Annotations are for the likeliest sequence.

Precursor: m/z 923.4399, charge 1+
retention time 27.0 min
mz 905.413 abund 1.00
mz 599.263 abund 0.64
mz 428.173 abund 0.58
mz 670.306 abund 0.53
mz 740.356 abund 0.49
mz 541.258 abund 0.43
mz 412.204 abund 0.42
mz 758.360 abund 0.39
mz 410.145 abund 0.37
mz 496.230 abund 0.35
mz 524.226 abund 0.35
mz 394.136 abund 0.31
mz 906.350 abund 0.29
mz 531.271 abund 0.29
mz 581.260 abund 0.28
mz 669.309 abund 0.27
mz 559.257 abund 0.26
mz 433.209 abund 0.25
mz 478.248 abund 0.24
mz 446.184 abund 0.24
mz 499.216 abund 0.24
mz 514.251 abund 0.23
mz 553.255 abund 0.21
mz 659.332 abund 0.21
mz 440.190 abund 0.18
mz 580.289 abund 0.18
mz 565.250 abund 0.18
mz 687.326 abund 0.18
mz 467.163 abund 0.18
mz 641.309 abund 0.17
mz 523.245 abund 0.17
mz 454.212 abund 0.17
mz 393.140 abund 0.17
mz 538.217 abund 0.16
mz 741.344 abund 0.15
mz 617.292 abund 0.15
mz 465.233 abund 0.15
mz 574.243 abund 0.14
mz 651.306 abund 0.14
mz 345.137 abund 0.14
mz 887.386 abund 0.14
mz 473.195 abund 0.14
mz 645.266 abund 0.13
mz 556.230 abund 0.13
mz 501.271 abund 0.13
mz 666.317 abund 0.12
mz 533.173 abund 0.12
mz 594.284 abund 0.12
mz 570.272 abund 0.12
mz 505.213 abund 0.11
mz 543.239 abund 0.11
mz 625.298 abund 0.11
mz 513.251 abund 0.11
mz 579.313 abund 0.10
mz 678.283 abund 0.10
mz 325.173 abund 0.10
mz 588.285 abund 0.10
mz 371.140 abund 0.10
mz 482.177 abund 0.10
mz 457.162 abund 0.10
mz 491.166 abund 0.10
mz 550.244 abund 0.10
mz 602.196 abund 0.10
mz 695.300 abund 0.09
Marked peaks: 579.313 [y6]; 345.137 [b3]; 446.184 [b4]; 559.257 [b5]; 687.326 [b7]; 758.360 [b8]; 428.173 [b4-H2O]; 541.258 [b5-H2O]; 599.263 [b6-NH3]; 669.309 [b7-H2O]; 670.306 [b7-NH3]; 740.356 [b8-H2O]; 741.344 [b8-NH3]; 531.271 [a5]; 659.332 [a7]; 905.413 [precursor-H2O]
Rank 1: QESTIGAAF, 0.99
Modified residues: none
Molecular formula: C40H62N10O15
Calculated mass: 922.4396 Da
Precursor error: -7.6 ppm
Backbone bonds with an ion: 5 of 8
Observed mass: 922.433 Da
Order not fixed by the main ion series: Q1-S3, G6-A7

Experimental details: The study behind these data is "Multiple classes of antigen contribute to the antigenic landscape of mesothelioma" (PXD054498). Source species: Homo sapiens. Pleural effusion cells lysed; HLA class I complexes immunoprecipitated with W6/32 on Protein A resin, eluted with 10% acetic acid, filtered through a 5 kDa cutoff; Evosep One Whisper 20 SPD, timsTOF Pro 2 DDA with iRT peptides. Peptides analyzed as is, no protease digest. Instrument | Bruker Daltonics timsTOF series.